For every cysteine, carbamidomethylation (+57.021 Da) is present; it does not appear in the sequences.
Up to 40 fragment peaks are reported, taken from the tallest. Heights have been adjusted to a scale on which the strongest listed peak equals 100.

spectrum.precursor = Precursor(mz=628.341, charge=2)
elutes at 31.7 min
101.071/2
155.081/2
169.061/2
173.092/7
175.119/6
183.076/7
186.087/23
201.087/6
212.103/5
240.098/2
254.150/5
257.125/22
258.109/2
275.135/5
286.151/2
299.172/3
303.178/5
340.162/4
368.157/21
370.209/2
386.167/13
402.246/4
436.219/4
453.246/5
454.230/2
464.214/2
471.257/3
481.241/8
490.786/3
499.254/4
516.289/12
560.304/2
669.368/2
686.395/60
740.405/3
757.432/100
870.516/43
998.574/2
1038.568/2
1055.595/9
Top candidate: EAGQIAGLNVQR
Match confidence: 99%
Other candidates: -
Mods: none
Molecular formula: C52H90N18O18
Monoisotopic mass: 1254.6680 Da
Cleavages seen: 9 of 11
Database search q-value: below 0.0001
Precursor neutral mass: 1254.667 Da
Order taken from the database: E1-A2, G7-L8
Labelled peaks: 757.432 (y7); 686.395 (y6); 870.516 (y8); 186.087 (internal GQ); 257.125 (internal AGQ); 368.157 (b4-H2O); 386.167 (b4); 516.289 (y4); 1055.595 (y10); 481.241 (b5-H2O); 173.092 (a2); 183.076 (b2-H2O); 175.119 (y1); 201.087 (b2); 303.178 (y2); 499.254 (b5); 402.246 (y3); 299.172 (internal GQI); 471.257 (a5); 101.071 (imm Q); 998.574 (y9); 669.368 (y6-NH3); 286.151 (y2-NH3); 1038.568 (y10-NH3); 240.098 (b3-H2O); 370.209 (internal AGQI); 258.109 (b3)

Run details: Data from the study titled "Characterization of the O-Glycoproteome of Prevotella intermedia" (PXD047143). Sample species: Prevotella intermedia ATCC 25611 = DSM 20706. The sample: strain: ATCC 25611. Enzymatic digestion was performed using trypsin. Acquisition was done on Orbitrap Fusion Lumos.